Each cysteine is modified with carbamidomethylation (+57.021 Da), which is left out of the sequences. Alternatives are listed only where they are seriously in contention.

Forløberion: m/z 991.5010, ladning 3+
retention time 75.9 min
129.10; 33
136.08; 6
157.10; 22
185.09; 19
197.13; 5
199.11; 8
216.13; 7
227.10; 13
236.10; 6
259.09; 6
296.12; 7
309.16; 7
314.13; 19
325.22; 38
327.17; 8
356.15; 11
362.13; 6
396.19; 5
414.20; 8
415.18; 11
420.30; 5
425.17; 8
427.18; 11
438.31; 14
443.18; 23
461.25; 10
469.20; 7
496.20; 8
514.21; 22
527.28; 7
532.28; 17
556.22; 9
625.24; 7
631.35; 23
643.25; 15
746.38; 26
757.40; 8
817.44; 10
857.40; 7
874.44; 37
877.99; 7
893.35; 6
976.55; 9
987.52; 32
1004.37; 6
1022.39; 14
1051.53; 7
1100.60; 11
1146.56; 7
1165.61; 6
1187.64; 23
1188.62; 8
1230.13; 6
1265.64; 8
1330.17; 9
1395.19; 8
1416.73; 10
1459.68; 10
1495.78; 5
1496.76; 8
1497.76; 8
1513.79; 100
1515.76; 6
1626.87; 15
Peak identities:
| m/z | ion |
|---|---|
| 461.25 | y(4) |
| 532.28 | y(5) +A |
| 631.35 | y(6) +V |
| 746.38 | y(7) +D |
| 874.44 | y(8) +Q |
| 987.52 | y(9) +L |
| 1100.60 | y(10) +L |
| 1187.64 | y(11) +S |
| 1416.73 | y(13) +TQ |
| 1513.79 | y(14) +P |
| 757.40 | y(14)++ |
| 1626.87 | y(15) +I |
| 877.99 | y(16)++ +K |
| 1165.61 | y(21)++ |
| 1230.13 | y(22)++ +E |
| 1265.64 | y(23)++ +A |
| 1330.17 | y(24)++ +E |
| 185.09 | b(2) +SP |
| 314.13 | b(3) +E |
| 443.18 | b(4) +E |
| 514.21 | b(5) +A |
| 643.25 | b(6) +E |
| 893.35 | b(8) +SY |
| 1022.39 | b(9) +E |
| 1459.68 | b(13) |
| 857.40 | y(8)-NH3 |
| 1495.78 | y(14)-H2O |
| 1496.76 | y(14)-NH3 |
| 296.12 | b(3)-H2O |
| 425.17 | b(4)-H2O |
| 496.20 | b(5)-H2O |
| 625.24 | b(6)-H2O |
| 1004.37 | b(9)-H2O |
| 157.10 | a(2) |
| 415.18 | a(4) |
| 197.13 | internal PV |
| 199.11 | internal PT |
| 227.10 | internal PE |
| 259.09 | internal EE |
| 309.16 | internal PTQ-H2O |
| 325.22 | internal PVK |
| 327.17 | internal PTQ |
| 356.15 | internal PEE |
| 414.20 | internal PTQS |
| 427.18 | internal PEEA |
| 438.31 | internal PVKI |
| 527.28 | internal PTQSL |
| 556.22 | internal PEEAE |
| 136.08 | Y immonium |
| 1497.76 | y(14)-NH3 M+1 |
Peptide: SPEEAESYEPVKIPTQSLLQDVAGQTR
Confidence: 0.99
Elemental formula: C128H206N34O47 | Calculated monoisotopic mass: 2971.4775 Da | Explained intensity: 86% | Bonds covered: 19 of 26 | Species: Homo sapiens | Measured neutral mass: 2971.481 Da | Residues the ladder does not order: S1-P2, S7-Y8, P10-V11, T15-Q16, G24-R27

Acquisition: The sample material stems from Homo sapiens. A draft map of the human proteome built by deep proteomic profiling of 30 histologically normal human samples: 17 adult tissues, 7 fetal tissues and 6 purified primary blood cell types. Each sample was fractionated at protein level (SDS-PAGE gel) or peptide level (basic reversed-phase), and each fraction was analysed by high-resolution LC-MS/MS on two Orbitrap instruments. Sample conditions: clinical group: histologically normal; time: adult; material: testis; extract: basic reversed-phase peptide fractionation; method: basic reversed-phase fractionation, LTQ Orbitrap Elite; fraction: 13. Digestion: trypsin. Spectra were acquired by HCD fragmentation.